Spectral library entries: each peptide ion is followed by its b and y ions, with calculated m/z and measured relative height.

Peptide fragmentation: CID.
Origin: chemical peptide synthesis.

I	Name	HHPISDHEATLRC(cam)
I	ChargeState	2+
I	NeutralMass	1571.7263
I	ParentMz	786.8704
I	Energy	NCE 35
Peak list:
275.125 <2500> <b2> | 335.150 <100> <y2> | 375.184 <100> <y6²⁺> | 485.262 <200> <b4>
549.281 <300> <y4> | 601.285 <200> <y10²⁺> | 620.318 <300> <y5> | 649.812 <1100> <y11²⁺>
687.321 <1400> <b6> | 697.850 <1200> <b12²⁺> | 718.341 <3798> <y12²⁺> | 749.361 <400> <y6>
886.420 <2300> <y7> | 953.422 <300> <b8> | 1001.447 <200> <y8> | 1024.459 <100> <b9>
1088.479 <300> <y9> | 1201.563 <400> <y10> | 1298.616 <9999> <y11>

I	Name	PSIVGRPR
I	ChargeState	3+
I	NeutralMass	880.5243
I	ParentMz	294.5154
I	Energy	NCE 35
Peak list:
175.119 <200> <y1> | 185.092 <500> <b2> | 243.151 <200> <y4²⁺> | 272.172 <300> <y2>
349.227 <2600> <y6²⁺> | 354.214 <100> <b7²⁺> | 392.743 <9999> <y7²⁺>

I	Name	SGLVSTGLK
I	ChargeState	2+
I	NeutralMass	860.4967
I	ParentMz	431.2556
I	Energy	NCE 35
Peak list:
145.061 <400> <b2> | 147.113 <300> <y1> | 258.145 <5097> <b3> | 260.197 <100> <y2>
317.218 <500> <y3> | 357.213 <4099> <b4> | 359.229 <3401> <y7²⁺> | 387.740 <200> <y8²⁺>
418.266 <1000> <y4> | 444.245 <300> <b5> | 505.298 <9398> <y5> | 545.293 <100> <b6>
604.366 <9999> <y6> | 715.398 <500> <b8> | 717.451 <1400> <y7> | 774.472 <300> <y8>

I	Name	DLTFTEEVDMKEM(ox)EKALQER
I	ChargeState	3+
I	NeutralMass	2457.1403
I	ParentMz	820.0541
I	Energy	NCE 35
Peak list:
330.166 <600> <b3> | 372.722 <100> <y6²⁺> | 432.220 <300> <y3> | 477.234 <100> <b4>
510.761 <400> <y8²⁺> | 545.304 <500> <y4> | 575.282 <500> <y9²⁺> | 578.282 <200> <b5>
616.341 <600> <y5> | 639.330 <600> <y10²⁺> | 655.303 <500> <b11²⁺> | 704.850 <1600> <y11²⁺>
707.325 <300> <b6> | 719.824 <200> <b12²⁺> | 744.436 <9999> <y6> | 762.363 <2600> <y12²⁺>
793.342 <1999> <b13²⁺> | 811.897 <1400> <y13²⁺> | 836.367 <300> <b7> | 873.479 <200> <y7>
876.419 <2800> <y14²⁺> | 935.436 <400> <b8> | 940.940 <4199> <y15²⁺> | 957.429 <400> <b16²⁺>
991.464 <8500> <y16²⁺> | 1020.514 <100> <y8> | 1050.463 <200> <b9> | 1064.998 <5800> <y17²⁺>
1115.522 <4399> <y18²⁺> | 1142.522 <400> <b19²⁺> | 1149.557 <200> <y9> | 1181.503 <200> <b10>
1408.692 <100> <y11>

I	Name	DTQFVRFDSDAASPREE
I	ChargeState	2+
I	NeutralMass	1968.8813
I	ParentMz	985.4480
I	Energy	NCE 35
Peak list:
530.257 <500> <y4> | 612.262 <100> <y11²⁺> | 617.289 <300> <y5> | 688.326 <200> <y6>
747.378 <200> <b6> | 759.363 <5898> <y7> | 813.381 <100> <y14²⁺> | 847.400 <300> <b15²⁺>
874.390 <200> <y8> | 877.411 <300> <y15²⁺> | 894.447 <600> <b7> | 911.921 <600> <b16²⁺>
927.935 <9999> <y16²⁺> | 961.422 <2900> <y9> | 1009.474 <3100> <b8> | 1076.449 <200> <y10>
1096.506 <900> <b9> | 1211.533 <4299> <b10> | 1223.517 <500> <y11> | 1282.570 <200> <b11>
1353.607 <300> <b12> | 1440.639 <500> <b13>

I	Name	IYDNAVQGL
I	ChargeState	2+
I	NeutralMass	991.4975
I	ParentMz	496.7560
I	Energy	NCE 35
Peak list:
189.123 <2093> <y2> | 277.155 <349> <b2> | 317.182 <5234> <y3> | 392.182 <349> <b3>
416.250 <5463> <y4> | 487.287 <9999> <y5> | 506.225 <581> <b4> | 577.262 <3022> <b5>
601.330 <349> <y6> | 676.330 <6279> <b6> | 716.357 <233> <y7> | 804.389 <3488> <b7>
861.410 <1976> <b8> | 879.421 <233> <y8>

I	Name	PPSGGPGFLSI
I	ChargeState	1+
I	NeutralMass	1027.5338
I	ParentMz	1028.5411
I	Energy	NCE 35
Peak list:
339.166 <400> <b4> | 396.188 <1100> <b5> | 479.286 <100> <y4> | 493.241 <200> <b6>
536.308 <200> <y5> | 550.262 <1100> <b7> | 633.361 <5800> <y6> | 690.382 <1999> <y7>
697.330 <6000> <b8> | 747.404 <1100> <y8> | 810.414 <9999> <b9> | 834.436 <1400> <y9>
897.446 <4399> <b10> | 931.488 <7299> <y10>

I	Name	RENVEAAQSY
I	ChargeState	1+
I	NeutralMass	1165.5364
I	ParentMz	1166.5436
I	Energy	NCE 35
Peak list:
397.172 <100> <y3> | 400.194 <800> <b3> | 468.209 <300> <y4> | 499.262 <900> <b4>
539.246 <200> <y5> | 628.305 <9999> <b5> | 699.342 <1300> <b6> | 770.379 <2199> <b7>
881.400 <3200> <y8> | 898.438 <3300> <b8> | 985.470 <4399> <b9>

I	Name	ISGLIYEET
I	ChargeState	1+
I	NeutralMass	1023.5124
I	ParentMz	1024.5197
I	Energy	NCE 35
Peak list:
371.229 <1600> <b4> | 484.313 <1899> <b5> | 541.214 <1300> <y4> | 647.376 <2400> <b6>
654.298 <800> <y5> | 767.382 <200> <y6> | 776.419 <4799> <b7> | 824.404 <500> <y7>
905.461 <9999> <b8> | 911.436 <300> <y8>

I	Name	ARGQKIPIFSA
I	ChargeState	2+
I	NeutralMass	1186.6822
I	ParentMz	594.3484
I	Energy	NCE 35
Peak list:
228.146 <2666> <b2> | 324.155 <1500> <y3> | 327.706 <333> <b6²⁺> | 376.232 <500> <b7²⁺>
413.226 <1000> <b4> | 432.774 <2333> <b8²⁺> | 480.779 <333> <y9²⁺> | 506.309 <6332> <b9²⁺>
534.292 <7665> <y5> | 541.320 <1166> <b5> | 549.825 <3501> <b10²⁺> | 558.830 <1833> <y10²⁺>
647.376 <666> <y6> | 654.405 <9999> <b6> | 751.457 <333> <b7> | 775.471 <333> <y7>
864.541 <3667> <b8> | 903.530 <167> <y8> | 960.551 <500> <y9> | 1011.610 <333> <b9>

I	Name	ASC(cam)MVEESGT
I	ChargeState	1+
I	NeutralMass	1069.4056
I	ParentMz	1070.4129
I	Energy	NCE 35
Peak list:
450.148 <400> <b4> | 522.204 <400> <y5> | 549.216 <1999> <b5> | 621.273 <500> <y6>
678.259 <2300> <b6> | 752.313 <300> <y7> | 807.301 <6201> <b7> | 894.333 <7201> <b8>
912.344 <1000> <y8> | 951.355 <9999> <b9>

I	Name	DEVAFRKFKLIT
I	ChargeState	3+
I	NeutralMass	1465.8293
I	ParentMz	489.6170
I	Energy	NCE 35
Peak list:
233.150 <200> <y2> | 245.077 <3200> <b2> | 344.145 <800> <b3> | 346.234 <200> <y3>
359.680 <500> <b6²⁺> | 375.250 <300> <y6²⁺> | 415.182 <500> <b4> | 423.727 <500> <b7²⁺>
453.300 <1100> <y7²⁺> | 474.329 <1000> <y4> | 497.261 <200> <b8²⁺> | 526.834 <1899> <y8²⁺>
561.309 <300> <b9²⁺> | 562.251 <6201> <b5> | 611.887 <9999> <y10²⁺> | 617.851 <1600> <b10²⁺>
621.397 <400> <y5> | 674.393 <5000> <b11²⁺> | 676.408 <1200> <y11²⁺> | 718.352 <100> <b6>
749.492 <200> <y6> | 846.447 <200> <b7>

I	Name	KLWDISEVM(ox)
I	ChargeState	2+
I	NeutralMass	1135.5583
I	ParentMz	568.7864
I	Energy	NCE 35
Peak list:
166.053 <1628> <y1> | 242.186 <698> <b2> | 265.122 <2558> <y2> | 372.208 <233> <b6²⁺>
394.164 <581> <y3> | 428.266 <1860> <b3> | 436.729 <233> <b7²⁺> | 481.196 <9301> <y4>
486.263 <349> <b8²⁺> | 543.293 <1047> <b4> | 594.280 <814> <y5> | 656.377 <9999> <b5>
709.307 <1511> <y6> | 743.409 <1279> <b6> | 872.451 <2790> <b7> | 895.387 <581> <y7>
971.520 <6396> <b8>

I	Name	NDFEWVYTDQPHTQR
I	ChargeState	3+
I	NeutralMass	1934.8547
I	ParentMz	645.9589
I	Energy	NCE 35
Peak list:
230.077 <800> <b2> | 319.672 <200> <y5²⁺> | 377.146 <1600> <b3> | 383.701 <500> <y6²⁺>
404.225 <100> <y3> | 441.215 <500> <y7²⁺> | 491.739 <1800> <y8²⁺> | 506.188 <1800> <b4>
541.284 <100> <y4> | 573.270 <6401> <y9²⁺> | 622.805 <5400> <y10²⁺> | 638.337 <1899> <y5>
692.267 <1000> <b5> | 715.844 <9901> <y11²⁺> | 766.395 <300> <y6> | 780.365 <6401> <y12²⁺>
791.336 <1100> <b6> | 817.350 <100> <b13²⁺> | 853.900 <9999> <y13²⁺> | 881.422 <100> <y7>
911.413 <700> <y14²⁺> | 954.399 <200> <b7>